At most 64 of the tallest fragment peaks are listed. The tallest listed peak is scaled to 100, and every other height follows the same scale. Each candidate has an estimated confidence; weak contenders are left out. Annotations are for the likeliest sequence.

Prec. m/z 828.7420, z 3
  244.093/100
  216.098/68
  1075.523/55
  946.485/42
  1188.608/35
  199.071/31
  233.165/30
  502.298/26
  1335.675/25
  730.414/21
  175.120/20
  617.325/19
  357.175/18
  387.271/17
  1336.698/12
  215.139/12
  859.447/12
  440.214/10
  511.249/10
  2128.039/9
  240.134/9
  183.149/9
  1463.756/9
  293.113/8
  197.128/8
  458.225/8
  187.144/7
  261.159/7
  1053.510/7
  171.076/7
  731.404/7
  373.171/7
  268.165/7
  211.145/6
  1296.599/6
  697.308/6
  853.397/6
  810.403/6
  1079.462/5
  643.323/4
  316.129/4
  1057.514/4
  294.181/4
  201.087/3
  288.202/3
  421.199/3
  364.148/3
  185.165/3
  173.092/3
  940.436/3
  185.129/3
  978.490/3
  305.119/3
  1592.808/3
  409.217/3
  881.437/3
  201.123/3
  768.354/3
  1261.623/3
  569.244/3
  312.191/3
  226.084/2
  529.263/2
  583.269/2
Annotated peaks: 175.120: y1 | 288.202: y2 | 387.271: y3 | 502.298: y4 | 617.325: y5 | 730.414: y6 | 859.447: y7 | 946.485: y8 | 1075.523: y9 | 1188.608: y10 | 1335.675: y11 | 1463.756: y12 | 1592.808: y13 | 978.490: y16++ | 2128.039: y18 | 244.093: b2 | 357.175: b3 | 458.225: b4 | 529.263: b5 | 1296.599: b11 | 1057.514: y9-H2O | 226.084: b2-H2O | 440.214: b4-H2O | 511.249: b5-H2O | 216.098: a2 | 173.092: int. TA | 187.144: int. IT-CO | 197.128: int. IT-H2O | 201.087: int. AE | 215.139: int. IT | 233.165: int. FI-CO | 261.159: int. FI | 293.113: int. EY | 364.148: int. AEY | 373.171: int. TAAE
Potential peptides:
- [+57.0215]-GEITAAEYEKFIESEIDDVIR 0.70

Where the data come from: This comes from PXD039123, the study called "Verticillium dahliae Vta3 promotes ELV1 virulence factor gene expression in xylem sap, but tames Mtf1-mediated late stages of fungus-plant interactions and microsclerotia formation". Source organism: Verticillium dahliae JR2. Experimental condition: strain: JR2; material: mycelium; medium: potato dextrose medium; time: 5 days growth; extract: GFP-Trap pull-down eluate. The proteins had been digested by trypsin. Mass spectrometer: Q Exactive HF. Fragments with a clear isotope pattern were recalculated as singly charged ions.